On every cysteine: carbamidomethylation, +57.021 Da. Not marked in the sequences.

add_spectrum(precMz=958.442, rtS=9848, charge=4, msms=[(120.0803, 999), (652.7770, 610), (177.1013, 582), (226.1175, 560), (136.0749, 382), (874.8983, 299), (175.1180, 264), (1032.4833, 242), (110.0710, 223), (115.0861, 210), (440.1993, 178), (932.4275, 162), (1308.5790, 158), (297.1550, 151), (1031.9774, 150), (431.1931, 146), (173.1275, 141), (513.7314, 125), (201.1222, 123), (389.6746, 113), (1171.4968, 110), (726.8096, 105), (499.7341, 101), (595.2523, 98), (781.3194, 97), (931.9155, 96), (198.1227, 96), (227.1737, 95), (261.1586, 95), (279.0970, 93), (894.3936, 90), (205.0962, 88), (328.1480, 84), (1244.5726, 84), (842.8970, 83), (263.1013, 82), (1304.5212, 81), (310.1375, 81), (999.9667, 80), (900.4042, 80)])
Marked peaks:
  175.1180 y1
  595.2523 y5
  781.3194 y6
  894.3936 y7
  1171.4968 y9
  1308.5790 y10
  874.8983 y14 2+
  931.9155 y15 2+
  1031.9774 y17 2+
  205.0962 b2
  1244.5726 y10-CH4SO
  842.8970 y14-CH4SO 2+
  177.1013 a2
  173.1275 IS-CO internal
  198.1227 PQ-CO internal
  201.1222 IS internal
  226.1175 PQ internal
  261.1586 FI internal
  263.1013 DF internal
  279.0970 YD internal
  297.1550 PQA internal
  310.1375 PET-H2O internal
  328.1480 PET internal
  110.0710 immonium H
  120.0803 immonium F
  136.0749 immonium Y
  1032.4833 y17 2+ 13C
Best hit: GFPQAASAHDTFYDFISLNPETLHNYLWAM[+15.9949]SDR - 90%
Mods: oxidation on M30 | Elemental formula: C174H244N44O53S | Calculated mass: 3829.7471 Da | Share of listed intensity explained: 73% | Bond coverage: 10 of 32 | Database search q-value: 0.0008 | Neutral mass: 3829.739 Da | Residues the ladder does not order: G1-F2, P3-I16, S17-L18, P20-L23, N25-Y26, A29-D32

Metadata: Digest: trypsin. The mass spectrometer used was Q Exactive, with HCD as the fragmentation method.